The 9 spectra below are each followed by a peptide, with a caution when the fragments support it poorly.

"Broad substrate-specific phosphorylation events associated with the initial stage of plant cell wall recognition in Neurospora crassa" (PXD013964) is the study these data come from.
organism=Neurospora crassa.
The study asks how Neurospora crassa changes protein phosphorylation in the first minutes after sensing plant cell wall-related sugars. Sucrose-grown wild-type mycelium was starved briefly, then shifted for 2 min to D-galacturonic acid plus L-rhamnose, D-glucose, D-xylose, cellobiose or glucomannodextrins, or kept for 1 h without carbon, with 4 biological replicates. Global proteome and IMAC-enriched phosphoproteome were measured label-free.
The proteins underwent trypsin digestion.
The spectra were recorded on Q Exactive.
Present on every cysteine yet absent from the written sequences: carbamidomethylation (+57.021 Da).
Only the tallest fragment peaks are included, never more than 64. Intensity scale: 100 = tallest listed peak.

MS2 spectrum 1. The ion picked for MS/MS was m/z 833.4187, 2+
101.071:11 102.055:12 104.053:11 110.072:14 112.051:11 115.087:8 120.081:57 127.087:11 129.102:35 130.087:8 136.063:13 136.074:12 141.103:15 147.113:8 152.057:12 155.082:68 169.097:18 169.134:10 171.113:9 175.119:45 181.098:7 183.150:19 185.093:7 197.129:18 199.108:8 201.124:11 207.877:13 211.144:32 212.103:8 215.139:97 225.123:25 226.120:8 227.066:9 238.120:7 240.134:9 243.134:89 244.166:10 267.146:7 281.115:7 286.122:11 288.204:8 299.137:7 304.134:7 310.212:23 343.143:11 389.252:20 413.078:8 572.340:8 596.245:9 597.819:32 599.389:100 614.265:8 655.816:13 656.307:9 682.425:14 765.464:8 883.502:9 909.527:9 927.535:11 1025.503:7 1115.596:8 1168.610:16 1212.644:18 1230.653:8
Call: ELIPGMGSTT[+79.9663]PITIR
Estimated probability: 90%
Also possible: ELIPGMGS[+79.9663]TTPITIR (confidence 5%)
Mods: phosphorylation on T10
Measured neutral mass: 1664.823 Da
Residues the ladder does not order: E1-L2, P4-M6, G7-T10, P11-I12
Ions assigned, assuming the first:
101.071 11 none
102.055 12 a1
104.053 11 imm M
110.072 14 none
112.051 11 none
115.087 8 none
120.081 57 none
127.087 11 internal PG-CO
129.102 35 none
130.087 8 none
136.063 13 none
136.074 12 none
141.103 15 none
147.113 8 none
152.057 12 none
155.082 68 internal PG
169.097 18 none
169.134 10 none
171.113 9 none
175.119 45 y1
181.098 7 none
183.150 19 internal IP-CO
185.093 7 none
197.129 18 none
199.108 8 none
201.124 11 none
207.877 13 none
211.144 32 internal IP
212.103 8 none
215.139 97 a2
225.123 25 b2-H2O
226.120 8 none
227.066 9 none
238.120 7 none
240.134 9 none
243.134 89 b2
244.166 10 none
267.146 7 none
281.115 7 none
286.122 11 internal PGM
288.204 8 y2
299.137 7 none
304.134 7 none
310.212 23 none
343.143 11 internal PGMG
389.252 20 y3
413.078 8 none
572.340 8 none
596.245 9 none
597.819 32 none
599.389 100 y5
614.265 8 none
655.816 13 y12++
656.307 9 none
682.425 14 y6-H3PO4
765.464 8 none
883.502 9 none
909.527 9 none
927.535 11 y9-H3PO4
1025.503 7 y9
1115.596 8 y11-H3PO4
1168.610 16 none
1212.644 18 y12-H3PO4
1230.653 8 none

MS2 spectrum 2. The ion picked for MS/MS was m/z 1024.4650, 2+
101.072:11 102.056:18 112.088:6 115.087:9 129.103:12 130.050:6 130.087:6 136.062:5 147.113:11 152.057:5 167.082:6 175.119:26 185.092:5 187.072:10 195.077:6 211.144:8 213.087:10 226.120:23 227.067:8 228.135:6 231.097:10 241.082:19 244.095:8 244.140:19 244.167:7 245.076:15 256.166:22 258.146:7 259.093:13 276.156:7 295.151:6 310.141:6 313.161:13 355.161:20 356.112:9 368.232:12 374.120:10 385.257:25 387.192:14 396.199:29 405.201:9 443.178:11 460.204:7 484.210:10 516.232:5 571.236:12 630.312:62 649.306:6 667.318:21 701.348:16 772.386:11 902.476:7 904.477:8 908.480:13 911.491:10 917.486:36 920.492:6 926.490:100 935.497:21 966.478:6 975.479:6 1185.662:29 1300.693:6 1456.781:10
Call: RSS[+79.9663]T[+79.9663]GVDGQTVNTTVPIR
Estimated probability: 65%
Also possible: RS[+79.9663]ST[+79.9663]GVDGQTVNTTVPIR (confidence 20%); RS[+79.9663]S[+79.9663]TGVDGQTVNTTVPIR (confidence 5%)
Measured neutral mass: 2046.915 Da
Ions assigned, assuming the first:
101.072 11 imm Q
102.056 18 none
112.088 6 imm R-NH3
115.087 9 none
129.103 12 none
130.050 6 none
130.087 6 none
136.062 5 none
147.113 11 none
152.057 5 none
167.082 6 none
175.119 26 y1
185.092 5 none
187.072 10 none
195.077 6 none
211.144 8 none
213.087 10 none
226.120 23 none
227.067 8 none
228.135 6 none
231.097 10 none
241.082 19 none
244.095 8 none
244.140 19 b2
244.167 7 none
245.076 15 none
256.166 22 none
258.146 7 none
259.093 13 none
276.156 7 none
295.151 6 none
310.141 6 none
313.161 13 b3-H3PO4
355.161 20 none
356.112 9 none
368.232 12 y3-NH3
374.120 10 none
385.257 25 y3
387.192 14 none
396.199 29 none
405.201 9 none
443.178 11 none
460.204 7 none
484.210 10 none
516.232 5 none
571.236 12 none
630.312 62 none
649.306 6 none
667.318 21 none
701.348 16 none
772.386 11 none
902.476 7 none
904.477 8 none
908.480 13 none
911.491 10 none
917.486 36 none
920.492 6 none
926.490 100 none
935.497 21 none
966.478 6 none
975.479 6 prec-H3PO4++
1185.662 29 y11
1300.693 6 y12
1456.781 10 y14

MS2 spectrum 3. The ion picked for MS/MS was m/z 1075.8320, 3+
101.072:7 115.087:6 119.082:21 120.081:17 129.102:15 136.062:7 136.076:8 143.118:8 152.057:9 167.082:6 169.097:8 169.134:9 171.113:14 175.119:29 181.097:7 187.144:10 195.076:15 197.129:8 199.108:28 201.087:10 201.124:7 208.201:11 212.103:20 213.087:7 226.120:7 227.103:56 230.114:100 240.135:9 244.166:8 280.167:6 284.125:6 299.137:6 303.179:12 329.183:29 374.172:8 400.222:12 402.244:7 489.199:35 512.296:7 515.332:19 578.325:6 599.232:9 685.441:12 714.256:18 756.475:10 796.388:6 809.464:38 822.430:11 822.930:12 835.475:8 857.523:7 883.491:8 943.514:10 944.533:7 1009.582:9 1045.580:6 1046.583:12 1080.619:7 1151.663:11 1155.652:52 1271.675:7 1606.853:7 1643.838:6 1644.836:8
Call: TQVAEPEEGADDPVT[+79.9663]PTEQAASLPSLSLHR
Estimated probability: 85%
Mods: phosphorylation on T15
Measured neutral mass: 3224.474 Da
Residues the ladder does not order: T1-Q2, E5-T15, P16-Q19, S22-L23, P24-L26, S27-H29
Ions assigned:
101.072 7 imm Q
115.087 6 none
119.082 21 none
120.081 17 none
129.102 15 none
136.062 7 none
136.076 8 none
143.118 8 none
152.057 9 none
167.082 6 none
169.097 8 none
169.134 9 none
171.113 14 none
175.119 29 y1
181.097 7 none
187.144 10 none
195.076 15 none
197.129 8 none
199.108 28 none
201.087 10 none
201.124 7 none
208.201 11 none
212.103 20 b2-H2O
213.087 7 b2-NH3
226.120 7 none
227.103 56 none
230.114 100 b2
240.135 9 none
244.166 8 none
280.167 6 none
284.125 6 none
299.137 6 none
303.179 12 none
329.183 29 b3
374.172 8 none
400.222 12 b4
402.244 7 none
489.199 35 none
512.296 7 y4
515.332 19 none
578.325 6 none
599.232 9 internal PEEGAD
685.441 12 none
714.256 18 none
756.475 10 none
796.388 6 none
809.464 38 y7
822.430 11 none
822.930 12 none
835.475 8 none
857.523 7 none
883.491 8 none
943.514 10 y18-H3PO4++
944.533 7 none
1009.582 9 y9
1045.580 6 none
1046.583 12 none
1080.619 7 y10
1151.663 11 y11
1155.652 52 none
1271.675 7 none
1606.853 7 y15
1643.838 6 none
1644.836 8 none

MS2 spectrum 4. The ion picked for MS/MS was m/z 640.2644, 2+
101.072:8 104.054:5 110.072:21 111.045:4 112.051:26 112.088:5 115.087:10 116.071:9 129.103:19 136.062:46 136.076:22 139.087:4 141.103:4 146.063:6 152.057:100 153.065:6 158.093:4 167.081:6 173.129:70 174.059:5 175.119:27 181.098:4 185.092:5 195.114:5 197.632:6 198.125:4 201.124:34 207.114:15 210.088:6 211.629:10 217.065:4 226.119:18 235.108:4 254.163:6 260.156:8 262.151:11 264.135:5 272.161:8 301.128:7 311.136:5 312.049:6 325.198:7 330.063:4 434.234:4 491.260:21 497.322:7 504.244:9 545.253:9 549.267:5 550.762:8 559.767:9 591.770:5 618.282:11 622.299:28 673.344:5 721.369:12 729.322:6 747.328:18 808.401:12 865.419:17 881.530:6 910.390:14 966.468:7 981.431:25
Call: SIAYES[+79.9663]GTESR
Estimated probability: 98%
Mods: phosphorylation on S6
Measured neutral mass: 1278.514 Da
Residues the ladder does not order: S1-I2, Y4-S6, G7-E9
Ions assigned:
101.072 8 none
104.054 5 none
110.072 21 none
111.045 4 none
112.051 26 none
112.088 5 imm R-NH3
115.087 10 none
116.071 9 none
129.103 19 none
136.062 46 none
136.076 22 imm Y
139.087 4 none
141.103 4 none
146.063 6 none
152.057 100 none
153.065 6 none
158.093 4 y1-NH3
167.081 6 none
173.129 70 a2
174.059 5 none
175.119 27 y1
181.098 4 none
185.092 5 none
195.114 5 none
197.632 6 none
198.125 4 none
201.124 34 b2
207.114 15 none
210.088 6 none
211.629 10 none
217.065 4 none
226.119 18 none
235.108 4 none
254.163 6 none
260.156 8 none
262.151 11 y2
264.135 5 none
272.161 8 b3
301.128 7 none
311.136 5 none
312.049 6 none
325.198 7 none
330.063 4 none
434.234 4 none
491.260 21 none
497.322 7 none
504.244 9 none
545.253 9 none
549.267 5 y5
550.762 8 none
559.767 9 none
591.770 5 none
618.282 11 y6-H3PO4
622.299 28 none
673.344 5 none
721.369 12 none
729.322 6 none
747.328 18 y7-H3PO4
808.401 12 none
865.419 17 none
881.530 6 none
910.390 14 y8-H3PO4
966.468 7 none
981.431 25 y9-H3PO4

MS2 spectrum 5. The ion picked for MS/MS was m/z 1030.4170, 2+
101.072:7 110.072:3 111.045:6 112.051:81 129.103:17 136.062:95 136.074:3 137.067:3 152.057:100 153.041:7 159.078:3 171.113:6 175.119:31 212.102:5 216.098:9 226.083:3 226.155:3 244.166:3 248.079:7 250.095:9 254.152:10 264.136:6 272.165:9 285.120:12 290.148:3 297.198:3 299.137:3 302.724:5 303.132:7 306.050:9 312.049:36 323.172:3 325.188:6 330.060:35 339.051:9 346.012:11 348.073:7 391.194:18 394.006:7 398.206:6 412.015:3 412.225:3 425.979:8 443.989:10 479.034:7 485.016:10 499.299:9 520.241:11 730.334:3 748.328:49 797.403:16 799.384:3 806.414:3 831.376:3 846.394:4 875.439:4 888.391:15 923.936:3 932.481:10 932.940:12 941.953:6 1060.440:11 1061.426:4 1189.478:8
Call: LGTASSQQEGDGT[+79.9663]PMETDR
Estimated probability: 99%
Mods: phosphorylation on T13
Measured neutral mass: 2058.819 Da
Residues the ladder does not order: L1-G2, A4-T13, P14-M15
Ions assigned:
101.072 7 imm Q
110.072 3 none
111.045 6 none
112.051 81 none
129.103 17 none
136.062 95 none
136.074 3 none
137.067 3 none
152.057 100 none
153.041 7 none
159.078 3 none
171.113 6 b2
175.119 31 y1
212.102 5 none
216.098 9 none
226.083 3 none
226.155 3 none
244.166 3 a3
248.079 7 none
250.095 9 none
254.152 10 b3-H2O
264.136 6 none
272.165 9 b3
285.120 12 internal SSQ-H2O
290.148 3 y2
297.198 3 none
299.137 3 none
302.724 5 none
303.132 7 internal SSQ
306.050 9 none
312.049 36 none
323.172 3 none
325.188 6 b4-H2O
330.060 35 none
339.051 9 none
346.012 11 none
348.073 7 none
391.194 18 y3
394.006 7 none
398.206 6 none
412.015 3 none
412.225 3 b5-H2O
425.979 8 none
443.989 10 none
479.034 7 none
485.016 10 none
499.299 9 none
520.241 11 y4
730.334 3 none
748.328 49 y6
797.403 16 none
799.384 3 none
806.414 3 none
831.376 3 y7-H3PO4
846.394 4 none
875.439 4 none
888.391 15 y8-H3PO4
923.936 3 none
932.481 10 none
932.940 12 none
941.953 6 none
1060.440 11 y10-H3PO4
1061.426 4 none
1189.478 8 y11-H3PO4

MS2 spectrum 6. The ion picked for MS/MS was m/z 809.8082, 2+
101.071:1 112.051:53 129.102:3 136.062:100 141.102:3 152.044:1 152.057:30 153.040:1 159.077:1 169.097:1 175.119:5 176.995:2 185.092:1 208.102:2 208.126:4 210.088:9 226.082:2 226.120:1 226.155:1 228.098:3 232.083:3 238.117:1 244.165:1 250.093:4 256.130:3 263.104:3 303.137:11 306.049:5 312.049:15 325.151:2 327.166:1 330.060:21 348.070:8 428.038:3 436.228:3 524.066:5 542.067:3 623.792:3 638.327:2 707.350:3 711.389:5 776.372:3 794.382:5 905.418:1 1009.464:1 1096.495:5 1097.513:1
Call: ASS[+79.9663]VSSQSS[+79.9663]TTGGFR
Estimated probability: 55%
Also possible: ASS[+79.9663]VSSQS[+79.9663]STTGGFR (confidence 20%)
Measured neutral mass: 1617.602 Da
Ions assigned, assuming the first:
101.071 1 imm Q
112.051 53 none
129.102 3 none
136.062 100 none
141.102 3 none
152.044 1 none
152.057 30 none
153.040 1 none
159.077 1 b2
169.097 1 none
175.119 5 y1
176.995 2 none
185.092 1 none
208.102 2 none
208.126 4 none
210.088 9 none
226.082 2 none
226.120 1 none
226.155 1 none
228.098 3 b3-H3PO4
232.083 3 none
238.117 1 none
244.165 1 none
250.093 4 none
256.130 3 none
263.104 3 none
303.137 11 none
306.049 5 none
312.049 15 none
325.151 2 none
327.166 1 b4-H3PO4
330.060 21 none
348.070 8 none
428.038 3 none
436.228 3 y4
524.066 5 none
542.067 3 none
623.792 3 none
638.327 2 y6
707.350 3 y7-H3PO4
711.389 5 none
776.372 3 none
794.382 5 y8-H3PO4
905.418 1 none
1009.464 1 y10-H3PO4
1096.495 5 y11-H3PO4
1097.513 1 none

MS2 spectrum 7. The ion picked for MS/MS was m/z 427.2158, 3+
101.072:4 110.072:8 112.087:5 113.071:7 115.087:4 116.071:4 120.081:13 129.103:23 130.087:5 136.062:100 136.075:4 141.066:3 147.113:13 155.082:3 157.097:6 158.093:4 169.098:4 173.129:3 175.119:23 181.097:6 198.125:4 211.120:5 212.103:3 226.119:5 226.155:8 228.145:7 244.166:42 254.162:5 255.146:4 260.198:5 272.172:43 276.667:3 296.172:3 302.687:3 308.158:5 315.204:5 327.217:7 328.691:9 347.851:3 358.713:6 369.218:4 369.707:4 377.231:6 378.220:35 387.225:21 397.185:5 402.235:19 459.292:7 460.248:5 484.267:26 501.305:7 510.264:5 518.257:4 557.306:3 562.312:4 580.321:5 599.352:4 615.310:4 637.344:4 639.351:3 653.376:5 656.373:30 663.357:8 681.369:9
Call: ARVPSS[+79.9663]TVSAPK
Estimated probability: 40%
Also possible: ARVPS[+79.9663]STVSAPK (confidence 35%); ARVPSST[+79.9663]VSAPK (confidence 10%)
Measured neutral mass: 1278.626 Da
Ions assigned, assuming the first:
101.072 4 none
110.072 8 none
112.087 5 imm R-NH3
113.071 7 none
115.087 4 none
116.071 4 none
120.081 13 none
129.103 23 y1-H2O
130.087 5 y1-NH3
136.062 100 none
136.075 4 none
141.066 3 none
147.113 13 y1
155.082 3 none
157.097 6 none
158.093 4 none
169.098 4 none
173.129 3 none
175.119 23 none
181.097 6 none
198.125 4 none
211.120 5 b2-NH3
212.103 3 none
226.119 5 none
226.155 8 y2-H2O
228.145 7 b2
244.166 42 y2
254.162 5 none
255.146 4 none
260.198 5 none
272.172 43 none
276.667 3 none
296.172 3 none
302.687 3 none
308.158 5 none
315.204 5 y3
327.217 7 b3
328.691 9 none
347.851 3 none
358.713 6 none
369.218 4 none
369.707 4 none
377.231 6 none
378.220 35 none
387.225 21 none
397.185 5 none
402.235 19 y4
459.292 7 none
460.248 5 none
484.267 26 none
501.305 7 y5
510.264 5 none
518.257 4 none
557.306 3 none
562.312 4 none
580.321 5 b6-H3PO4
599.352 4 none
615.310 4 none
637.344 4 none
639.351 3 none
653.376 5 none
656.373 30 none
663.357 8 none
681.369 9 b7-H3PO4

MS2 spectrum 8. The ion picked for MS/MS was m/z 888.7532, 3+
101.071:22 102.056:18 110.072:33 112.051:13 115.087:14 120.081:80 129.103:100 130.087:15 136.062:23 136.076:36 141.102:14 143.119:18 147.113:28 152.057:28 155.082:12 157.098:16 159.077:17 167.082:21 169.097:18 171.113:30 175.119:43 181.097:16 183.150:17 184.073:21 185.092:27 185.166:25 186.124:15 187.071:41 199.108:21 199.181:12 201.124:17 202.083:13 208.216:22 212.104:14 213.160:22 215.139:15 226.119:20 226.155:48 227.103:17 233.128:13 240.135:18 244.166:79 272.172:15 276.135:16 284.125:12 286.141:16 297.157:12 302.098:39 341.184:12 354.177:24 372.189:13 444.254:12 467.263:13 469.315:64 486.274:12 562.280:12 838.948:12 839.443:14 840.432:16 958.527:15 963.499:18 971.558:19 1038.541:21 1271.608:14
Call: VANSIVSKEPADM[+15.9949]ST[+79.9663]PELDDPKPK
Estimated probability: 55%
Also possible: VANSIVSKEPADM[+15.9949]S[+79.9663]TPELDDPKPK (confidence 20%); VANSIVS[+79.9663]KEPADM[+15.9949]STPELDDPKPK (confidence 10%)
Measured neutral mass: 2663.238 Da
Ions assigned, assuming the first:
101.071 22 none
102.056 18 imm E
110.072 33 none
112.051 13 none
115.087 14 none
120.081 80 none
129.103 100 y1-H2O
130.087 15 y1-NH3
136.062 23 none
136.076 36 none
141.102 14 none
143.119 18 a2
147.113 28 y1
152.057 28 none
155.082 12 none
157.098 16 none
159.077 17 none
167.082 21 none
169.097 18 none
171.113 30 b2
175.119 43 none
181.097 16 none
183.150 17 none
184.073 21 none
185.092 27 none
185.166 25 none
186.124 15 none
187.071 41 none
199.108 21 none
199.181 12 none
201.124 17 none
202.083 13 none
208.216 22 none
212.104 14 none
213.160 22 none
215.139 15 none
226.119 20 none
226.155 48 y2-H2O
227.103 17 none
233.128 13 none
240.135 18 none
244.166 79 y2
272.172 15 none
276.135 16 none
284.125 12 internal PAD
286.141 16 none
297.157 12 none
302.098 39 none
341.184 12 y6-H2O++
354.177 24 b4-H2O
372.189 13 b4
444.254 12 none
467.263 13 b5-H2O
469.315 64 y4
486.274 12 none
562.280 12 none
838.948 12 none
839.443 14 none
840.432 16 none
958.527 15 none
963.499 18 none
971.558 19 none
1038.541 21 y9
1271.608 14 none

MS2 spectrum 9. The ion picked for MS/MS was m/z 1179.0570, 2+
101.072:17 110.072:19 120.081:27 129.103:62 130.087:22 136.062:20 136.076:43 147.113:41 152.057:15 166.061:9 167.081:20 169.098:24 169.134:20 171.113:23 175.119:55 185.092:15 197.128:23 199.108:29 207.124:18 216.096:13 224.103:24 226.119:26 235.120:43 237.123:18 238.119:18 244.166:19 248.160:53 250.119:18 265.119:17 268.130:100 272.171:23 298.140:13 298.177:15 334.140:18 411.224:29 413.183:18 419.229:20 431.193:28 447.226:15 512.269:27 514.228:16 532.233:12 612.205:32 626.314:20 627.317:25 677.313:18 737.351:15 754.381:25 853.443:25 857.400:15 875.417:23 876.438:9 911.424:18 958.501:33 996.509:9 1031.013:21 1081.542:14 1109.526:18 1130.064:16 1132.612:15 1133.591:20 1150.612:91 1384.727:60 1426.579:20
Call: TPS[+79.9663]YTITEPHPTVVQNTYTK
Estimated probability: 95%
Mods: phosphorylation on S3
Measured neutral mass: 2356.099 Da
Residues the ladder does not order: T1-P2, Y4-E8, P9-H10, P11-V13
Ions assigned:
101.072 17 imm Q
110.072 19 imm H
120.081 27 none
129.103 62 y1-H2O
130.087 22 y1-NH3
136.062 20 none
136.076 43 imm Y
147.113 41 y1
152.057 15 none
166.061 9 none
167.081 20 none
169.098 24 none
169.134 20 none
171.113 23 a2
175.119 55 none
185.092 15 none
197.128 23 none
199.108 29 b2
207.124 18 internal PH-CO
216.096 13 internal NT
224.103 24 none
226.119 26 none
235.120 43 internal PH
237.123 18 internal YT-CO
238.119 18 none
244.166 19 none
248.160 53 y2
250.119 18 none
265.119 17 internal YT
268.130 100 b3-H3PO4
272.171 23 none
298.140 13 none
298.177 15 internal PTV
334.140 18 none
411.224 29 y3
413.183 18 none
419.229 20 none
431.193 28 b4-H3PO4
447.226 15 none
512.269 27 y4
514.228 16 none
532.233 12 none
612.205 32 b5-H2O
626.314 20 y5
627.317 25 none
677.313 18 none
737.351 15 y6-NH3
754.381 25 y6
853.443 25 y7
857.400 15 b15-H2O++
875.417 23 b8-H3PO4
876.438 9 none
911.424 18 none
958.501 33 none
996.509 9 y17++
1031.013 21 y18-H3PO4++
1081.542 14 none
1109.526 18 b10-H3PO4
1130.064 16 prec-H3PO4++
1132.612 15 none
1133.591 20 y10-NH3
1150.612 91 y10
1384.727 60 y12
1426.579 20 none